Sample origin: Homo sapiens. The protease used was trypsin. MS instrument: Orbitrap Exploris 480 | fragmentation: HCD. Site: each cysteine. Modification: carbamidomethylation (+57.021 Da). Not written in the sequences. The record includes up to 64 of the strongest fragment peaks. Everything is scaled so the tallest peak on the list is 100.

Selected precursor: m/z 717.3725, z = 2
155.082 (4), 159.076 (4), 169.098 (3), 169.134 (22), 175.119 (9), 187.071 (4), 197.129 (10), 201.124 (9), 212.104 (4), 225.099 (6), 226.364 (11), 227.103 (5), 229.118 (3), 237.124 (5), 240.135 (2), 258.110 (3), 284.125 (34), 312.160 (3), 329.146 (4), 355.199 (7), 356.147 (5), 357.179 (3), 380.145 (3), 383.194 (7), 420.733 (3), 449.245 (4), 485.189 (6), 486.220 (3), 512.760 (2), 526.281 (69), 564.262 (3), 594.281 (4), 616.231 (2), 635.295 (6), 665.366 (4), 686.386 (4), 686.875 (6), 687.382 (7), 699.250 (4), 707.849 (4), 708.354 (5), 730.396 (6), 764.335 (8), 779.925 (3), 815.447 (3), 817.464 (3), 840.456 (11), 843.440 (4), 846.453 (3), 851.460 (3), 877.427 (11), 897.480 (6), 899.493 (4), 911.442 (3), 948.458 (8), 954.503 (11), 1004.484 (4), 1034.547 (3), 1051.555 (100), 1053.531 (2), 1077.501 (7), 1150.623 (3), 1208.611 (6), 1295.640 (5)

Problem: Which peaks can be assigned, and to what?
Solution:
y1 +R	175.119
y6	686.386
y8 +PG	840.456
y8²⁺	420.733
y9 +G	897.480
y9²⁺	449.245
y10 +G	954.503
y11 +P	1051.555
y11²⁺	526.281
y12 +V	1150.623
b2 +DA	187.071
b3 +P	284.125
b4 +V	383.194
a2	159.076
a4	355.199
PG internal	155.082
AP internal	169.098
PV-CO internal	169.134
PV internal	197.129
LS internal	201.124
PGG internal	212.104

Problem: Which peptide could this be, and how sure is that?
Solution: DAPVPGGPGPVLSDR (prob. 0.99)
Probable second peptide in the scan: DIQEALEACQTR, charge 2, m/z 717.34; its peaks: b2 229.118, b3 357.179, b4 486.220, y5 635.295, y6 764.335, y7 877.427, y8 948.458, y9 1077.501